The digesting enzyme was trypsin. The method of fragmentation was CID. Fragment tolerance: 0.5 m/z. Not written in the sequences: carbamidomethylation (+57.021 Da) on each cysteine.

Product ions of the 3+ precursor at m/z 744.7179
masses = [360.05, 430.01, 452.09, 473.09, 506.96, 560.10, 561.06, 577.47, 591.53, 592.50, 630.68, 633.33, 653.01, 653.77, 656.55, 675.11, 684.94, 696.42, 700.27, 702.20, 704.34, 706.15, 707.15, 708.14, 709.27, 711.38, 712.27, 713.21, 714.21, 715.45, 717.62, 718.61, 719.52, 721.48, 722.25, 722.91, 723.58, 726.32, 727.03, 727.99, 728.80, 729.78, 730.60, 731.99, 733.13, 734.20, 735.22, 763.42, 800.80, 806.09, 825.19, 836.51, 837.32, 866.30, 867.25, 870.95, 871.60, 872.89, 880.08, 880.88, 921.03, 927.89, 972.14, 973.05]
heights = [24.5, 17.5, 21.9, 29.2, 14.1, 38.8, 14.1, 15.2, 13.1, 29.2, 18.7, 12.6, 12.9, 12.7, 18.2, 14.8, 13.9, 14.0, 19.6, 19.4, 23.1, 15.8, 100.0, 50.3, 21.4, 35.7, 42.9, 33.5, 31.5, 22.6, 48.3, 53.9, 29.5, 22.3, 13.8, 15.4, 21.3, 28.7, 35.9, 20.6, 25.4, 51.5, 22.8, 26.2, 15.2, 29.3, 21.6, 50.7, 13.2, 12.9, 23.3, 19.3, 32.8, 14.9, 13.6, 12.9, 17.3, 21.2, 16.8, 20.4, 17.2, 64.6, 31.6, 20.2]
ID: [Gln->pyro-Glu]-QLDKPFLM[Oxidation]PIEDVFSIQGR - near certain
Modified residues: cyclisation to pyroglutamate on the N-terminus and oxidation on M8
Error: +1.0 ppm
Bond coverage: 8 of 18
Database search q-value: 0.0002
Precursor neutral mass: 2231.132 Da
Residues whose order the peaks leave open: Q1-F6, P9-D12, Q17-R19
Interpreted peaks: {"707.15": "y6", "927.89": "b16-H2O 2+", "763.42": "b13 2+", "708.14": "y6 13C", "712.27": "b6", "560.10": "y5", "837.32": "b14 2+", "972.14": "b8", "473.09": "y4", "360.05": "y3", "825.19": "b7", "704.34": "y12 2+", "973.05": "b8 13C", "630.68": "y11 2+", "561.06": "y5 13C", "806.09": "y7"}